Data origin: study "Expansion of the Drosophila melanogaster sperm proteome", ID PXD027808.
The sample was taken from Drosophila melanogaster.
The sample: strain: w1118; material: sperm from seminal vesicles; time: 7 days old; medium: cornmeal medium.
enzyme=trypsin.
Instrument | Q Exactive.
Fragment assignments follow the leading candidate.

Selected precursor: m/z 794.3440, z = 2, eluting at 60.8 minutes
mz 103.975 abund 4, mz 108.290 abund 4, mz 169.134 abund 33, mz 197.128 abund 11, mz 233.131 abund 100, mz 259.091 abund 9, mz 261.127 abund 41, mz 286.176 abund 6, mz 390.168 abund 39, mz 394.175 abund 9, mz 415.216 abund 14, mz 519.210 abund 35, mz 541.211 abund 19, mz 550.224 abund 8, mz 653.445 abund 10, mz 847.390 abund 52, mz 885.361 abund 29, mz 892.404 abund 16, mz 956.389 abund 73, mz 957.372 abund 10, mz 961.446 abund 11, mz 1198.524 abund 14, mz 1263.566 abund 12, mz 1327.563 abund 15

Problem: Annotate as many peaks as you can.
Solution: 233.131 = a2, 956.389 = y8, 261.127 = b2, 390.168 = b3, 519.210 = b4, 885.361 = y7, 541.211 = y4, 892.404 = y8-CH4SO, 1327.563 = y11, 1198.524 = y10, 1263.566 = y11-CH4SO, 197.128 = b2-CH4SO, 394.175 = y3, 259.091 = int(EE)

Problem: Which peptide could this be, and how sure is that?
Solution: M[+15.9949]IEEIAC[+57.0215]AIM[+15.9949]SC[+57.0215]K 0.99

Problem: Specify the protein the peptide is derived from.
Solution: AT20528p (CG3213, A9UN17), residues 212 to 224; it is shared, with other genes numbering 1.

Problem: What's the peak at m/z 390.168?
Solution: Ion b3 is the peak at m/z 390.168: the first 3 residues (MIE), charge 1+.